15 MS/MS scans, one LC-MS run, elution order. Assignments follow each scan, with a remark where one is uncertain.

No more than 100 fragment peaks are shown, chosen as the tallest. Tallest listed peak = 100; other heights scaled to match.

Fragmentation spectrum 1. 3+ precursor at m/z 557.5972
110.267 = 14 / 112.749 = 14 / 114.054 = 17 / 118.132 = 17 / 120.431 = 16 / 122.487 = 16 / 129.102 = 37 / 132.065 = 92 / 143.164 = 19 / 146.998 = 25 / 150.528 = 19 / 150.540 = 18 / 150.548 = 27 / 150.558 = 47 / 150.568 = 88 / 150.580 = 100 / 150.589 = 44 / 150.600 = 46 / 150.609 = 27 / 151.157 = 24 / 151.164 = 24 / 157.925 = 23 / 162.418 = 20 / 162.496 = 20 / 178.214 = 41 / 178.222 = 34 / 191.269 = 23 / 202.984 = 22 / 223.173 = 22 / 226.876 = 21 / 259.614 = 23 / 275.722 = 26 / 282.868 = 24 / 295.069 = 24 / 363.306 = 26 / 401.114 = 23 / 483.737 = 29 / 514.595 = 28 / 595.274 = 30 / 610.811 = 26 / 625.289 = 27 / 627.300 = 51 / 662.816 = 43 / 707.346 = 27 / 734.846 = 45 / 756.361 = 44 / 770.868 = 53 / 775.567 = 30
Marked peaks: no ion series assigned
Best match: unidentified
Observed mass: 1669.770 Da

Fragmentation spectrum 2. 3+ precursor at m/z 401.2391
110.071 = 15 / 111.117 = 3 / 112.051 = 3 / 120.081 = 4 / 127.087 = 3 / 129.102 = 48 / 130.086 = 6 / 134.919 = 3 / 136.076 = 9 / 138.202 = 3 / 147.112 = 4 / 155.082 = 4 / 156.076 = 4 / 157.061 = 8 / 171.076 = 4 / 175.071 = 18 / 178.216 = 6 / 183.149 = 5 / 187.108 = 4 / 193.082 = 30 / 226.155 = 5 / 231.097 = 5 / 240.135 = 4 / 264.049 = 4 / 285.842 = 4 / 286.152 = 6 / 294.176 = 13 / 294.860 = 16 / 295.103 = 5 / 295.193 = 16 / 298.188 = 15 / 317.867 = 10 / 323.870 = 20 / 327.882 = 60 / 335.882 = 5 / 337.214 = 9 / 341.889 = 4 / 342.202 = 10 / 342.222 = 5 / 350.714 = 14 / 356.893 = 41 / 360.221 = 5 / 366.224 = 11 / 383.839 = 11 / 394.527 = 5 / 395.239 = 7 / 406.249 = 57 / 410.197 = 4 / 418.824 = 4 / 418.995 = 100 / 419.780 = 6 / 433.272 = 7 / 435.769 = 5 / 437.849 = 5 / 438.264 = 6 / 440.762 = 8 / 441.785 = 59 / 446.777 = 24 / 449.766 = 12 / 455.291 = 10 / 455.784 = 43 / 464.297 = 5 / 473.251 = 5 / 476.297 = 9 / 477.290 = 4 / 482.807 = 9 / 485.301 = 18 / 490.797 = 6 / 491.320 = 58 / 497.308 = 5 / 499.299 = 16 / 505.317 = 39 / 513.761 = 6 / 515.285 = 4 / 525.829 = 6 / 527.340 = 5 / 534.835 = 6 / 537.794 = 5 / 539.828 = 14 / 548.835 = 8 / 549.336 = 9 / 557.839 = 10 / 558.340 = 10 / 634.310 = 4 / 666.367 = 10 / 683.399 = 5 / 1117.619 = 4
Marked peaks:
ion	m/z
y_2-H2O	175.071
y_2	193.082
b_2	286.152
b_5++	342.202
precursor-H2O+++	395.239
b_6++	406.249
b_7-H2O++	446.777
b_7++	455.784
b_8++	505.317
b_9-H2O++	539.828
b_9++	548.835
b_9++ isotope	549.336
b_5-NH3	666.367
b_5	683.399
Best match: RERIQKVVSS [0.95]
Mods: none
Molecular formula: C50H92N18O16
Monoisotopic mass: 1200.6939 Da
Bonds covered: 6 of 9
Observed mass: 1200.695 Da
Stretches of unproven order: R1-E2, R3-Q5

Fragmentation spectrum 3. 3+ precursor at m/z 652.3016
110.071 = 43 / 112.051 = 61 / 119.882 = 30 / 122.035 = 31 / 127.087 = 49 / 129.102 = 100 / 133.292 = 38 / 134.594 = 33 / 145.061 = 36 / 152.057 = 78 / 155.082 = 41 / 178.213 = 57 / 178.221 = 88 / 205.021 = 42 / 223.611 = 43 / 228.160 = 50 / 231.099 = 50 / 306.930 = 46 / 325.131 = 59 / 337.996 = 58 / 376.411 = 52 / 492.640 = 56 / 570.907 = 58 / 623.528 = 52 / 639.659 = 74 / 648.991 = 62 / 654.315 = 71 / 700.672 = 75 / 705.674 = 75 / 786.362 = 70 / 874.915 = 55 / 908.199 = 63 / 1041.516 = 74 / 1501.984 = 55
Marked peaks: no ion series assigned
Best match: unknown
Observed mass: 1953.883 Da

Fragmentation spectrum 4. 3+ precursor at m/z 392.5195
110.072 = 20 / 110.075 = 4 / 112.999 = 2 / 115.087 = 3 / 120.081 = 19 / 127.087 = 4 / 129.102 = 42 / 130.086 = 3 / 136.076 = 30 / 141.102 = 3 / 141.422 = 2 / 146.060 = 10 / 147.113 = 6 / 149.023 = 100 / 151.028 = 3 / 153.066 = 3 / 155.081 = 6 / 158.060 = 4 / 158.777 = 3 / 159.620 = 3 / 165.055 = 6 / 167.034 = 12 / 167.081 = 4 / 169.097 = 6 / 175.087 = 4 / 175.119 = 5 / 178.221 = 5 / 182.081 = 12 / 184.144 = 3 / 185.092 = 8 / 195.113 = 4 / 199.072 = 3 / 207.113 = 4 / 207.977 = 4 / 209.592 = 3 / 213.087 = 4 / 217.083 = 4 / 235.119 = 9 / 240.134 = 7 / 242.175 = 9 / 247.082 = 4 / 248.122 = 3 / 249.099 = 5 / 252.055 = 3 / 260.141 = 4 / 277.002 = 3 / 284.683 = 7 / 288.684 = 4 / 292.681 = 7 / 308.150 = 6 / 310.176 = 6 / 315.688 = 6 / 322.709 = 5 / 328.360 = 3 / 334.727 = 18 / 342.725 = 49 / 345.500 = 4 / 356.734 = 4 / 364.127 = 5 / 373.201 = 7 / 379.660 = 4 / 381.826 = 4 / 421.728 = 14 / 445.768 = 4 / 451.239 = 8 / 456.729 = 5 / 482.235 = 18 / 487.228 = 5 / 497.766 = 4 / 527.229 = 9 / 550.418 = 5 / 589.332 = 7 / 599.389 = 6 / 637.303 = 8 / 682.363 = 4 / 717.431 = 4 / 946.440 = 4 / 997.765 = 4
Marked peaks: no ion series assigned
Best match: no confident match
Observed mass: 1174.537 Da

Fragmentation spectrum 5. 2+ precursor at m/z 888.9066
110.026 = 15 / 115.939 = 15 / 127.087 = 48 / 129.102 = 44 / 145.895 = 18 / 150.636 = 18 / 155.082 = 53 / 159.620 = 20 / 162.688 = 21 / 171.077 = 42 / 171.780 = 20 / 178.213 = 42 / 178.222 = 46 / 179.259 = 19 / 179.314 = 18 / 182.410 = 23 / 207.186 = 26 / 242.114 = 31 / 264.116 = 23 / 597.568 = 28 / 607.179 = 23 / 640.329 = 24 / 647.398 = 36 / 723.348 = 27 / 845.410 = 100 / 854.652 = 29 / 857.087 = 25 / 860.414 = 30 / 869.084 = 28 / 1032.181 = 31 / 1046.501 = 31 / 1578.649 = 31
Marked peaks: no ion series assigned
Best match: none found
Observed mass: 1775.799 Da

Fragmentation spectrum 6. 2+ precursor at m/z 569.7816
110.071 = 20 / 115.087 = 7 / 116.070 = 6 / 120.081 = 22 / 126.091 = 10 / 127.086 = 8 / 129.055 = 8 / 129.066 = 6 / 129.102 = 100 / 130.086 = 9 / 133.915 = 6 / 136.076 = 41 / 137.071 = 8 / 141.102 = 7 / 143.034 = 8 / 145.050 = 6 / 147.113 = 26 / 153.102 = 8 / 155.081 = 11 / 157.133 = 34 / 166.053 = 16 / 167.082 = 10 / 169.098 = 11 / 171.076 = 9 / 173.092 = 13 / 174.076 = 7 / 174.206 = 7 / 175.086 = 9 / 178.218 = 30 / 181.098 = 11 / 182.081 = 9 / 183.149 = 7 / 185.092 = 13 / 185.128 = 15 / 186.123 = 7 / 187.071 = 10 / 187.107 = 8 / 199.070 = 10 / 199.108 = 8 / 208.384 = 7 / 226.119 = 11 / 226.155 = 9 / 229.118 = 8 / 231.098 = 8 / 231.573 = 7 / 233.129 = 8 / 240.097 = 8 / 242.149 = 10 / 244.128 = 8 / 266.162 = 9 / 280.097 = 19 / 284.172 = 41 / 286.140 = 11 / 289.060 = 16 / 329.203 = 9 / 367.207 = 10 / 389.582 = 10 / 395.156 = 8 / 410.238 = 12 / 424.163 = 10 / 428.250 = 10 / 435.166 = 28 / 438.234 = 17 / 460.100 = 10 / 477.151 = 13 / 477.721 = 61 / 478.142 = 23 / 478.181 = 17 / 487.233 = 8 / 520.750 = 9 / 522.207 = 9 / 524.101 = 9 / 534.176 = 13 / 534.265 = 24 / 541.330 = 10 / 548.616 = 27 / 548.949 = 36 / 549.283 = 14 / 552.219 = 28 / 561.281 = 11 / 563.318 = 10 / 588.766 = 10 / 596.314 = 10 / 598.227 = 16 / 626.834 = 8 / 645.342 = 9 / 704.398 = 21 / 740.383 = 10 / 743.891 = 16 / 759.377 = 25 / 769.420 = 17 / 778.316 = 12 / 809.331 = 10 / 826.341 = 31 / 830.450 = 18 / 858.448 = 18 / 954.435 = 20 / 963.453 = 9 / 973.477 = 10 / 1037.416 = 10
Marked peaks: no ion series assigned
Best match: no reliable match
Observed mass: 1137.549 Da

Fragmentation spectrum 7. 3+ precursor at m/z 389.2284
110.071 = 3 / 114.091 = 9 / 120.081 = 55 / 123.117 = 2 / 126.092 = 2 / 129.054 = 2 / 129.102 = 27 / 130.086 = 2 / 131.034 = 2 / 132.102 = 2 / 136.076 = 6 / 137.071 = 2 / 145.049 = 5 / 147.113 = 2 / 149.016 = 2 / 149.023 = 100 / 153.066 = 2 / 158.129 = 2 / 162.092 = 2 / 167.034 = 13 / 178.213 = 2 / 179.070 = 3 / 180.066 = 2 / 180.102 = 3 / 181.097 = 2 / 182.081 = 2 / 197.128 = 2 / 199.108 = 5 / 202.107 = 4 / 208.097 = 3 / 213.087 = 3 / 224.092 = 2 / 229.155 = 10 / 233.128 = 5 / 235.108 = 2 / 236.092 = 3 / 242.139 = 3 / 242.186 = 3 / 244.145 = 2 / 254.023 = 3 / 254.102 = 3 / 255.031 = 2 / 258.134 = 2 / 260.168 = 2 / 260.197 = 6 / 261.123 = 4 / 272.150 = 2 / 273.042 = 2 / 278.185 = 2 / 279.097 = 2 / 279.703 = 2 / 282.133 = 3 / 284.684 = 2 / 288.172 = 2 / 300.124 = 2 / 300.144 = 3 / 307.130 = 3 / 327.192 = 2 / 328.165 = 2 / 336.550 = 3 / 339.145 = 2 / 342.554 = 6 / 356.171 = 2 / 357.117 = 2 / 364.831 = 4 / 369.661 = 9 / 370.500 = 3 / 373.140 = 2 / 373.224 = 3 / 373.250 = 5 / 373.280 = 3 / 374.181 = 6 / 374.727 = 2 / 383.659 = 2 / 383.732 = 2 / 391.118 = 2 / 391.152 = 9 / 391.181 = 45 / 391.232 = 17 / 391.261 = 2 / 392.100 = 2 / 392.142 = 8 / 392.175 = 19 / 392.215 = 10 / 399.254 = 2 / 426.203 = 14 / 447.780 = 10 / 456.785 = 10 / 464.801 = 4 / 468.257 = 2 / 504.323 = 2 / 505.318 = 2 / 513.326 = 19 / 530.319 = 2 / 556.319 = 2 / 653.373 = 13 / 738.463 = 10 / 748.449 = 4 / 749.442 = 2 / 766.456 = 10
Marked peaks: no ion series assigned
Best match: no peptide assigned
Observed mass: 1164.663 Da

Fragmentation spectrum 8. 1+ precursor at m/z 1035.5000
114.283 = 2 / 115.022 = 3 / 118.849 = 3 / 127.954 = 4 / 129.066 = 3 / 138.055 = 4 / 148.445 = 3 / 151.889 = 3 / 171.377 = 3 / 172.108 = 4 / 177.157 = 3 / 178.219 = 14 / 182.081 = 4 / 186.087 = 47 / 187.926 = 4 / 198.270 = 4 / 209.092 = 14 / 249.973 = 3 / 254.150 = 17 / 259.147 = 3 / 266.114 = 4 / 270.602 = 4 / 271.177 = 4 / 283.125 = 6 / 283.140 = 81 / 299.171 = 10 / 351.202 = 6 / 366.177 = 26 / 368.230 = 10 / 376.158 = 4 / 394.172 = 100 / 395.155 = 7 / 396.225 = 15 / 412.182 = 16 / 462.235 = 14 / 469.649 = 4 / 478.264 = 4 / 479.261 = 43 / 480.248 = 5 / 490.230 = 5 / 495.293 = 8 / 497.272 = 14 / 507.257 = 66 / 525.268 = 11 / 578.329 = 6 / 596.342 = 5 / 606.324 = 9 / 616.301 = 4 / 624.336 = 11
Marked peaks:
ion	m/z
y_1	182.081
int PGQ	283.140
int GQI	299.171
b_4-H2O	394.172
b_4-NH3	395.155
int PGQI	396.225
b_4	412.182
int PGQIV	495.293
a_5	497.272
b_5-H2O	507.257
b_5	525.268
a_6	596.342
b_6-H2O	606.324
b_6	624.336
Best match: EPGQIVETY [0.95]
Mods: none
Molecular formula: C46H70N10O17
Monoisotopic mass: 1034.4920 Da
Bonds covered: 4 of 8
Observed mass: 1034.493 Da
Stretches of unproven order: E1-Q4, E7-T8

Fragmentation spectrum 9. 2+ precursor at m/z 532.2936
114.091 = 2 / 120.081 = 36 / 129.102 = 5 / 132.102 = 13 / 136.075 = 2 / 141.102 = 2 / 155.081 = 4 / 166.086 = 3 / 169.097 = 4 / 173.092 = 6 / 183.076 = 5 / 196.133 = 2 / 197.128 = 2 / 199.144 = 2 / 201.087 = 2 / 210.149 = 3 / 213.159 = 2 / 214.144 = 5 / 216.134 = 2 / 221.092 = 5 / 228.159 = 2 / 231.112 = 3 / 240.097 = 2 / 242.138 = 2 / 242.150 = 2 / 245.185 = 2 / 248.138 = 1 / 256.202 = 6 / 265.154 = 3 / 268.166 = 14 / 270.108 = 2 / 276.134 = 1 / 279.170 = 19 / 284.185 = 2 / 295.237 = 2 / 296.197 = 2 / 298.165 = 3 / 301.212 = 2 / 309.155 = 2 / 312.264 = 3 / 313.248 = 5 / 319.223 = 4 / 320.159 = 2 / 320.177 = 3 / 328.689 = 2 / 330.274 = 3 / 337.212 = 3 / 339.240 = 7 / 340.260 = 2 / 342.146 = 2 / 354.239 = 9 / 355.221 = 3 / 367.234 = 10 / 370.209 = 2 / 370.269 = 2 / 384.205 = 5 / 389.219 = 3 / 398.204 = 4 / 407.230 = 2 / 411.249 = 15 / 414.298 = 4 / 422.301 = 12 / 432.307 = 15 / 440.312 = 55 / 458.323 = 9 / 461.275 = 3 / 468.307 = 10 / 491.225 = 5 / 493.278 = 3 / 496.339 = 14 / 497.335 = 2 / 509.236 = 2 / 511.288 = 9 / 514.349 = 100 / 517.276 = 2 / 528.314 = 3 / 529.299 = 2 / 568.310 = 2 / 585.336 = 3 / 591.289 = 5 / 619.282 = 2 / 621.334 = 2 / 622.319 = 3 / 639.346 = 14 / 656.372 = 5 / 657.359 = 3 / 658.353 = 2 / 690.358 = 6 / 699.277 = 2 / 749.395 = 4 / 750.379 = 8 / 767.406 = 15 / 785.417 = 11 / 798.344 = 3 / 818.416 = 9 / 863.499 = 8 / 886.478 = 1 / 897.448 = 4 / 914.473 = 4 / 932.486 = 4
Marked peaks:
ion	m/z
y_1-H2O	114.091
immonium F	120.081
y_1	132.102
a_2	173.092
b_2-H2O	183.076
b_2	201.087
b_5++	265.154
b_3-H2O	270.108
y_2	279.170
b_6-H2O++	320.177
int LQQ	370.209
b_7-H2O++	384.205
y_3-H2O	389.219
b_4-H2O	398.204
y_3	407.230
b_5-H2O	511.288
y_4-H2O	517.276
b_5	529.299
b_6-H2O	639.346
b_6	657.359
b_7-H2O	767.406
b_7	785.417
y_7	863.499
b_8-H2O	914.473
b_8	932.486
Best match: EASKLQQFL [0.90]
Mods: none
Molecular formula: C48H78N12O15
Monoisotopic mass: 1062.5710 Da
Bonds covered: 5 of 8
Observed mass: 1062.573 Da
Stretches of unproven order: E1-A2, S3-L5

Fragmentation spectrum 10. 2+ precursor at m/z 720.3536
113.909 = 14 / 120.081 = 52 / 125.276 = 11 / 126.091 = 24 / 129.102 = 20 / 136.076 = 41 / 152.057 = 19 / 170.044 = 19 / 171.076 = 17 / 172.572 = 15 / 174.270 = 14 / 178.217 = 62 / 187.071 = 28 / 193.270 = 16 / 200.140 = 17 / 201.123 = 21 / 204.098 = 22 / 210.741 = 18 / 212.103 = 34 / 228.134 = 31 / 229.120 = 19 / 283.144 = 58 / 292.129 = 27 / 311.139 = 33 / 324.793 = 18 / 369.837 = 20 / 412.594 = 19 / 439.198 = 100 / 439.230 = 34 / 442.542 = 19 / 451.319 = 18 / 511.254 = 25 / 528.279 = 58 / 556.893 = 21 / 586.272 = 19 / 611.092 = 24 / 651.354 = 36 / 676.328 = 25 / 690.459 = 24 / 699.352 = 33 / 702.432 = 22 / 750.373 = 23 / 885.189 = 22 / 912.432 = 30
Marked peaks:
ion	m/z
immonium F	120.081
immonium Y	136.076
y_2-NH3	187.071
y_2	204.098
a_2	283.144
b_2	311.139
b_3	439.198
int PNLN	439.230
y_5-NH3	511.254
y_5	528.279
b_5	651.354
b_7	912.432
Best match: FYQVLNM[+15.9949]PNLNA [0.85]
Mods: oxidation on M7
Molecular formula: C65H98N16O19S
Monoisotopic mass: 1438.6915 Da
Bonds covered: 5 of 11
Observed mass: 1438.693 Da
Stretches of unproven order: F1-Y2, V4-L5, N6-M7, P8-L10, N11-A12

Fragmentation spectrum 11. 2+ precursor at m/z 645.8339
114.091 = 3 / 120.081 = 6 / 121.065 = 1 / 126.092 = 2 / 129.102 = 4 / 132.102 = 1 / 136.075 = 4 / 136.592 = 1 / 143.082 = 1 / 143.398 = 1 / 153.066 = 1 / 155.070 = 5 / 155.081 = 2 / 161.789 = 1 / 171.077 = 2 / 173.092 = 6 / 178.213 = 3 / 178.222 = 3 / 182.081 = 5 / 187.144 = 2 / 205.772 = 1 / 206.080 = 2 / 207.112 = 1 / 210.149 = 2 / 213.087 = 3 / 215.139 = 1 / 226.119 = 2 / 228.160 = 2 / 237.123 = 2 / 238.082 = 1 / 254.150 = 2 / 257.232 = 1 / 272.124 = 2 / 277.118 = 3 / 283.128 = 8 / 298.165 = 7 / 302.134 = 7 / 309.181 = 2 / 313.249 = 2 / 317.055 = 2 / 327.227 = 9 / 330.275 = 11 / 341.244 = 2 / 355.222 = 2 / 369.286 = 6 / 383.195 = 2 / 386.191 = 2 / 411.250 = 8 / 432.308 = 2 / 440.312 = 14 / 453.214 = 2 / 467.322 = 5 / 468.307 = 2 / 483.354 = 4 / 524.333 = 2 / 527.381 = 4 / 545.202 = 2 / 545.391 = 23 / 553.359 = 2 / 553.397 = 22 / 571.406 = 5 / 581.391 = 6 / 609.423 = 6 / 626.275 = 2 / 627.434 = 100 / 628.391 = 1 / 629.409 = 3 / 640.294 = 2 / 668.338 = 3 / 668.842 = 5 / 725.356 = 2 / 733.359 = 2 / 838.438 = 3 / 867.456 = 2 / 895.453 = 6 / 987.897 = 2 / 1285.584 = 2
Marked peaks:
ion	m/z
immonium Y	136.075
y_1	182.081
y_2	283.128
b_6	640.294
b_8	838.438
a_9	867.456
b_9	895.453
Best match: LPQEGDVVGITY [0.75]
Observed mass: 1289.653 Da

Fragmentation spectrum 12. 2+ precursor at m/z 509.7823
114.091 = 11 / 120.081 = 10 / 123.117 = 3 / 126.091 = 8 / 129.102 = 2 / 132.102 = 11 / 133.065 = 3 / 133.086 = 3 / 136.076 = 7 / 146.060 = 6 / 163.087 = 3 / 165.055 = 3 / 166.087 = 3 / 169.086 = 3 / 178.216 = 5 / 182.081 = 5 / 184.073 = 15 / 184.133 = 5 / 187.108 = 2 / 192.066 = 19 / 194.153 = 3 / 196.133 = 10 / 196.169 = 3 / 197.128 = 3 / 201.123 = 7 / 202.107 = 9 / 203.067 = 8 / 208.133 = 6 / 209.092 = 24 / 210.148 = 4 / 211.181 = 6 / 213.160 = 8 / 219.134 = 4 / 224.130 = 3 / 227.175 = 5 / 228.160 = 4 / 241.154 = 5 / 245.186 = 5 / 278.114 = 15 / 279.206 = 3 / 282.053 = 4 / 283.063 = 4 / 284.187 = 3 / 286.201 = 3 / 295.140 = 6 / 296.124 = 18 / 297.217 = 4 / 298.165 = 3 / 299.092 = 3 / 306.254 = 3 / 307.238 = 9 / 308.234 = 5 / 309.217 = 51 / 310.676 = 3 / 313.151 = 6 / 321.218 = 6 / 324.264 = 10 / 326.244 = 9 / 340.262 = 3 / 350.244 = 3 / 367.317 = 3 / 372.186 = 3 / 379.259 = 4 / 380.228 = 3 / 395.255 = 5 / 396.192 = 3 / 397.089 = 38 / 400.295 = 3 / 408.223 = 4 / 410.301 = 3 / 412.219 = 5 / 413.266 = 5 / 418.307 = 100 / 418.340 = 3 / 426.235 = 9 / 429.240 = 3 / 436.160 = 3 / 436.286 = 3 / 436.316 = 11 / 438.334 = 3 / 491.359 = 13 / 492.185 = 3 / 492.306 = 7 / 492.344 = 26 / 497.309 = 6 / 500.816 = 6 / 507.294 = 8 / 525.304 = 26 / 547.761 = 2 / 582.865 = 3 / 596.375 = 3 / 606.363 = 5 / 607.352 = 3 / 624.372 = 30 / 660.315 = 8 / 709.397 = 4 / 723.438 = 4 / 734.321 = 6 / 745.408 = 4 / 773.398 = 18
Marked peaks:
ion	m/z
immonium Y	136.076
y_1	182.081
y_2-H2O	278.114
y_2	296.124
a_5	497.309
b_5-H2O	507.294
b_5	525.304
a_6	596.375
b_6-H2O	606.363
b_6-NH3	607.352
b_6	624.372
b_7	723.438
Best match: LPEGKVVNY [0.30]
Observed mass: 1017.550 Da

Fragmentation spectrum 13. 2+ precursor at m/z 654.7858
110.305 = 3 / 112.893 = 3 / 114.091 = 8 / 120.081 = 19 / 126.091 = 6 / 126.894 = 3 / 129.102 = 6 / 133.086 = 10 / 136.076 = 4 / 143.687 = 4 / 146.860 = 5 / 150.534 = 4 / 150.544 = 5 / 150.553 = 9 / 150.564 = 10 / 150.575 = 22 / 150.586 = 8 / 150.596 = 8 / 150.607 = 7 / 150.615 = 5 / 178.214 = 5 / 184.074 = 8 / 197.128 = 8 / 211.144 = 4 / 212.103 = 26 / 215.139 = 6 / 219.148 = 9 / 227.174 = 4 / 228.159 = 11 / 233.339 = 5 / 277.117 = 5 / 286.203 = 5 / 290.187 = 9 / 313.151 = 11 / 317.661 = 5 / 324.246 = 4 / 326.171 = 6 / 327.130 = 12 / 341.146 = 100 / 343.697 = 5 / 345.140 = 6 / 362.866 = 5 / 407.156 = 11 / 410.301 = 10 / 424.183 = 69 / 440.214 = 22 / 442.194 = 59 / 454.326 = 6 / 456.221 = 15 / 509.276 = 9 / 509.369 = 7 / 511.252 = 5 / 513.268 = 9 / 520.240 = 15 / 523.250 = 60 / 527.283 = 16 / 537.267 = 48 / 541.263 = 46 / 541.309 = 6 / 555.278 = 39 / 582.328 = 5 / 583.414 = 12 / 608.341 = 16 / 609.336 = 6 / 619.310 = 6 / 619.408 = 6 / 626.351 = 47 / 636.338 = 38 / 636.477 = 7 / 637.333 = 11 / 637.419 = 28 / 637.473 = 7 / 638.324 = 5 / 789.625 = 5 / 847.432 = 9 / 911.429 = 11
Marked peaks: no ion series assigned
Best match: unidentified
Observed mass: 1307.557 Da

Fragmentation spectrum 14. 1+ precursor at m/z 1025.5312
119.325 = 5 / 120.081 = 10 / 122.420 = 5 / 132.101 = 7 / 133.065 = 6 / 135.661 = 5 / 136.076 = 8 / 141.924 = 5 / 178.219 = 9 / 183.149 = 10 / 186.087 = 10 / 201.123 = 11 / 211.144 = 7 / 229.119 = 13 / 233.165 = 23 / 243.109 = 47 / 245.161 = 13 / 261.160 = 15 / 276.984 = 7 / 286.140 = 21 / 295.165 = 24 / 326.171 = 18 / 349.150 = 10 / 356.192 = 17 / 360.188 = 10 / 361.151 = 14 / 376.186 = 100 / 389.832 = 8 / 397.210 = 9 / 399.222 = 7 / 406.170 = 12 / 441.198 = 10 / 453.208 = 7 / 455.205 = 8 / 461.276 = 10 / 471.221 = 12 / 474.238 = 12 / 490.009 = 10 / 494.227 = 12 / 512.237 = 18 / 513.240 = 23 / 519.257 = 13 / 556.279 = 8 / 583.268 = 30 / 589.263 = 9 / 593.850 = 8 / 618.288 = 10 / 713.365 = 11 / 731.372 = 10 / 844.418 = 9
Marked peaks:
ion	m/z
immonium F	120.081
y_1	132.101
immonium Y	136.076
a_2	233.165
int GGQ	243.109
b_2	261.160
int DLG	286.140
y_2	295.165
int GQY	349.150
int LGGQ	356.192
b_3	376.186
int GGQY	406.170
b_7-H2O	713.365
b_7	731.372
Best match: LFDLGGQYL [0.55] / IDFGANIYL [0.30]
Observed mass: 1024.524 Da

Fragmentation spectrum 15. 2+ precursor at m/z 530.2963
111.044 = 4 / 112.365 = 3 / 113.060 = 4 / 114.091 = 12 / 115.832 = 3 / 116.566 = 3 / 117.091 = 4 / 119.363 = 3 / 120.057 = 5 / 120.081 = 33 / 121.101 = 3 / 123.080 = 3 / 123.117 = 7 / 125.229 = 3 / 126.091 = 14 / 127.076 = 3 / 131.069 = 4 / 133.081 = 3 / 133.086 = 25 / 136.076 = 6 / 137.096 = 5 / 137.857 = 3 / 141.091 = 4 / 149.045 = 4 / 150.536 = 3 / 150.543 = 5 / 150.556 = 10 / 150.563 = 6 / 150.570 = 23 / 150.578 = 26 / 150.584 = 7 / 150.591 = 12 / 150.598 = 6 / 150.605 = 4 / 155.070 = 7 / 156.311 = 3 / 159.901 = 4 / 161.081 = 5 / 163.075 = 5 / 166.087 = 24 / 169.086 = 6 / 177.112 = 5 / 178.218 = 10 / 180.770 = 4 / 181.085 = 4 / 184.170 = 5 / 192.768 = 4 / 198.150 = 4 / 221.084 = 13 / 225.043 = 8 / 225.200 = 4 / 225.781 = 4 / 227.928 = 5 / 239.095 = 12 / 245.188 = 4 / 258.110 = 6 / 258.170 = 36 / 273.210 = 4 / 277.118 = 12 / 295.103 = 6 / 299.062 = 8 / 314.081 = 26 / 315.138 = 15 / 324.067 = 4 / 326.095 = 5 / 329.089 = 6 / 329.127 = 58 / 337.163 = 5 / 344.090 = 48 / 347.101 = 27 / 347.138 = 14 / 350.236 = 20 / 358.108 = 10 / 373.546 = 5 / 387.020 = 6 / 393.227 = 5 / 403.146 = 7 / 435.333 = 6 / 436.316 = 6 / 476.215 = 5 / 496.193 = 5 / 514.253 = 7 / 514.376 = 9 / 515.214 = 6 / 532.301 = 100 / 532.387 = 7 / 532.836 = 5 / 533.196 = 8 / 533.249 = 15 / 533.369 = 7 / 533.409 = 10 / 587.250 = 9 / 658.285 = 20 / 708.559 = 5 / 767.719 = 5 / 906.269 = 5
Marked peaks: no ion series assigned
Best match: no reliable match
Observed mass: 1058.578 Da

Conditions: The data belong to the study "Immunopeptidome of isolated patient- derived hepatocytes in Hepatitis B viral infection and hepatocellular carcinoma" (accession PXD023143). Sample species: Homo sapiens. The sample: extract: HLA-I bound peptides (immunoprecipitation). A protease was not used on the sample before the peptides were measured. Fragmentation: HCD; instrument: Orbitrap Fusion Lumos.